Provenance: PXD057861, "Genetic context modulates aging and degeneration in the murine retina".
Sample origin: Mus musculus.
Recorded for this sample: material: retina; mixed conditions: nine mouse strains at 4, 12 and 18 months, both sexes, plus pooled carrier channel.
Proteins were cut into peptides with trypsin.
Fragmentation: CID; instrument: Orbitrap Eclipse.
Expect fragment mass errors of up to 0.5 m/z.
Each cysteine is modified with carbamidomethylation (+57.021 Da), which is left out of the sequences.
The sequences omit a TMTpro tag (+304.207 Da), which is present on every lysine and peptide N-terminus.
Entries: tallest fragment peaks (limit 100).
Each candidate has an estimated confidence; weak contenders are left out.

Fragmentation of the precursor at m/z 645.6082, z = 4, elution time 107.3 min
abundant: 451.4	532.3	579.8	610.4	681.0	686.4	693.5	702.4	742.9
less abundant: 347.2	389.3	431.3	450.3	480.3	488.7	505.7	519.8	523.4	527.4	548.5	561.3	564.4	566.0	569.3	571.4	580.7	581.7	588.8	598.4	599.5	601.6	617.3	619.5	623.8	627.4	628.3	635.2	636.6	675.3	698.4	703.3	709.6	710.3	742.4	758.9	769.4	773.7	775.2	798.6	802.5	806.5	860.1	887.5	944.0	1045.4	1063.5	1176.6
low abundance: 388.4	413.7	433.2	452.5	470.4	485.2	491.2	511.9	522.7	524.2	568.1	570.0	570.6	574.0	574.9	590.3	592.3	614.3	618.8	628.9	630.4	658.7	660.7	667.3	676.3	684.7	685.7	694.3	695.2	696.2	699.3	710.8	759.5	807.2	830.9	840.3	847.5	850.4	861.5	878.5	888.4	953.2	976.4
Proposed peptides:
1. QQNWDSLIAGDQLINQK 0.99
PTMs: only the fixed ones; Intensity explained: 46%; From protein: Synaptojanin-1 (Synj1, Q8CHC4); Residues whose order the peaks leave open: Q1-N3, I8-A9, D11-L13, N15-Q16
Identified fragments: 610.4 -> y(8)^2, 451.4 -> y(1), 681.0 -> b(9)^2, 702.4 -> y(10)^2, 532.3 -> b(6)^2, 693.5 -> y(3), 887.5 -> b(13)^2, 1045.4 -> b(6)-18, 601.6 -> y(8)-18^2, 860.1 -> y(13)^2, 944.0 -> b(14)^2 or y(14)-18^2, 1176.6 -> b(7), 347.2 -> y(3)^2, 636.6 -> b(8)-18^2, 802.5 -> y(12)^2, 675.3 -> b(3), 709.6 -> b(10)^2, 1063.5 -> b(6), 806.5 -> y(4), 452.5 -> y(1) iso1, 676.3 -> b(3) iso1, 976.4 -> b(5), 861.5 -> b(4), 694.3 -> y(3) iso1